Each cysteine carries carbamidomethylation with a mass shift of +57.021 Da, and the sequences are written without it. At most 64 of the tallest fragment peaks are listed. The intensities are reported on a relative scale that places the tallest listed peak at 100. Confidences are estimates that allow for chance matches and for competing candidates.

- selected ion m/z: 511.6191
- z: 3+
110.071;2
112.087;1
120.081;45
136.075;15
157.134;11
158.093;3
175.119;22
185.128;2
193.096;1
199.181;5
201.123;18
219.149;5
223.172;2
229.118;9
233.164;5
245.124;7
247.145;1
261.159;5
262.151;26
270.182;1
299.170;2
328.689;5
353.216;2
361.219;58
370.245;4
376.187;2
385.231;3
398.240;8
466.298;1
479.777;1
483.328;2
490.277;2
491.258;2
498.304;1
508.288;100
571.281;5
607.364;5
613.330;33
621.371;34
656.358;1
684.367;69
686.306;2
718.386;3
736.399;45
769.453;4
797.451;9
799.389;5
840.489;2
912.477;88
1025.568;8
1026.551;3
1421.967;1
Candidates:
* LLRDDALDLFVSR (confident, 99%)
Modifications: none
Chemical formula: C68H113N19O21
Calculated mass: 1531.8358 Da
Precursor error: -0.2 ppm
Explained intensity: 89%
Precursor neutral mass: 1531.835 Da
Residues the ladder does not order: L1-D4
Peak labels:
mz,ion
112.087,R-NH3 immonium
120.081,F immonium
157.134,AL-CO internal
158.093,y1-NH3
175.119,y1
185.128,AL internal
199.181,a2
201.123,LD-CO internal
219.149,FV-CO internal
229.118,LD internal
233.164,LF-CO internal
245.124,y2-NH3
247.145,FV internal
261.159,LF internal
262.151,y2
361.219,y3
376.187,DLF internal
490.277,y4-H2O
491.258,y4-NH3
498.304,b4
508.288,y4
613.330,b5
621.371,y5
684.367,b6
718.386,y6-H2O
736.399,y6
769.453,a7
797.451,b7
912.477,b8
1025.568,b9

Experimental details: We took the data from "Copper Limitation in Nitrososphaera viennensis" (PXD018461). Sample origin: Nitrososphaera viennensis EN76. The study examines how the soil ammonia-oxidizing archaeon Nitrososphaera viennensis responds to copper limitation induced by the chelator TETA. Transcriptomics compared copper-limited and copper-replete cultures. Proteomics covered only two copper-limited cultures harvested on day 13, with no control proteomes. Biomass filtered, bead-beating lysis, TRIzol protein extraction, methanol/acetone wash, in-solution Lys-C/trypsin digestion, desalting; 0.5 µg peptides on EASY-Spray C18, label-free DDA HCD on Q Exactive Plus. Experimental condition: strain: EN76; material: cells; treatment: copper limitation (TETA chelator); time: 13 days; extract: TRIzol protein extract. The peptides result from digestion with trypsin. Source instrument: Q Exactive Plus. Peaks come from MaxQuant's processed lists, in which most multiply charged fragments are given as 1+.